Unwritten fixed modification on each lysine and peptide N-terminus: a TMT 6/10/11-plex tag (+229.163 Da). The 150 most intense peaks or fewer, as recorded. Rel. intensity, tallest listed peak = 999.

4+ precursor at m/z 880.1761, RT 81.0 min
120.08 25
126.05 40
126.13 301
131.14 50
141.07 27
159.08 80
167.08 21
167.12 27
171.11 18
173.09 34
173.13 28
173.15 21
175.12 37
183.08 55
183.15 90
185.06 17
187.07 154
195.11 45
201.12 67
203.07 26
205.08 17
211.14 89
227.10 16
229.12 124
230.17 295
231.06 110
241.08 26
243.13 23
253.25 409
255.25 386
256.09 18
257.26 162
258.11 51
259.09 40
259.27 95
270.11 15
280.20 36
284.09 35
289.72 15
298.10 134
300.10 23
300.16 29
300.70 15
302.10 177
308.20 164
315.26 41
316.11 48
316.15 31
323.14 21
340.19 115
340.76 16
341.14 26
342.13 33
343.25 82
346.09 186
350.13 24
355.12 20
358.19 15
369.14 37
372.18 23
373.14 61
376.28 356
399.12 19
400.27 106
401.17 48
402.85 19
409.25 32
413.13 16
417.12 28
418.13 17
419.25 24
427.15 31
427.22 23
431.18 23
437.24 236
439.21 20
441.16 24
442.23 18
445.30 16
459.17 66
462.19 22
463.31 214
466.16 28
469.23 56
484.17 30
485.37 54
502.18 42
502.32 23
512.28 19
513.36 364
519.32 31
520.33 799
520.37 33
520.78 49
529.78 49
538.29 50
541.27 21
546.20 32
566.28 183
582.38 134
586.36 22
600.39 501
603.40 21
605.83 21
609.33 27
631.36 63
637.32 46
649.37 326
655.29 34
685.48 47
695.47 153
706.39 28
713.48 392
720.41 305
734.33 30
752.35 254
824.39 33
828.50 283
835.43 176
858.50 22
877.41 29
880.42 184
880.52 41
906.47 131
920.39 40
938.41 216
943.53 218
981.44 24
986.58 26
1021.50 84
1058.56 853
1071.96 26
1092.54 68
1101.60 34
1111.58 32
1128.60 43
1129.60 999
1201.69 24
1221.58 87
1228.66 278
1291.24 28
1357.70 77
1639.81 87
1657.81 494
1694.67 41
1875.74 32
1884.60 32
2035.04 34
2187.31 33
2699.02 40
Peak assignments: y1 (376.28); y2 (463.31); y3 (520.33); y4 (649.37); y5 (720.41); y6 (835.43); y7 (906.47); y8 (1021.50); y9 (1092.54); y10 (1221.58); y14 (1657.81); b1 (343.25); b2 (400.27); b3 (513.36); b4 (600.39); b5 (713.48); b6 (828.50); b7 (943.53); b8 (1058.56); b9 (1129.60); b10 (1228.66); b11 (1357.70); y2-H2O (445.30); y3-H2O (502.32); y4-H2O (631.36); y14-H2O (1639.81); b4-H2O (582.38); b5-H2O (695.47); b9-H2O (1111.58); a1 (315.26); a3 (485.37); a5 (685.48); a9 (1101.60); int. DA-CO (159.08); int. PP-CO (167.12); int. GL (171.11); int. LS-CO (173.13); int. PL-CO (183.15); int. DA (187.07); int. PP (195.11); int. LS (201.12); int. DD-CO (203.07); int. PL (211.14); int. ID (229.12); int. DD (231.06); int. EE-H2O (241.08); int. LE (243.13); int. ADA (258.11); int. EE (259.09); int. EAD-H2O (298.10); int. AVE (300.16); int. DDA (302.10); int. PPL (308.20); int. EAD (316.11); int. SID (316.15); int. PLE (340.19); int. DDD (346.09); int. LEE (372.18); int. ADAD (373.14); int. DDAV (401.17); int. DDDA (417.12); int. SIDD (431.18); int. PPLE (437.24); int. IDDD (459.17); int. PLEE (469.23); int. PPLEE (566.28); int. PPLEEA (637.32); int. PLEEAD (655.29); cleaved tag (230.17); tag reporter (126.13); tag reporter (131.14)
Ranked matches:
1. LGLSIDDDAVEADADMPPLEEADADAEGSK (secure)
Modifications: only the fixed ones; Molecular formula: C142[13C]8H239N33[15N]2O59S; Calculated mass: 3516.6707 Da; Error: +1.3 ppm; Explained intensity: 75%; Bonds covered: 22 of 29; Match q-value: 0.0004; Neutral mass: 3516.675 Da

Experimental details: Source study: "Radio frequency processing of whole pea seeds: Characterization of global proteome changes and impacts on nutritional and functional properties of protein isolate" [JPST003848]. Organism of origin: Lathyrus oleraceus subsp. oleraceus. Conditions of this sample: material: seed protein isolate. Cleaved with trypsin. The instrument in this experiment was Q Exactive.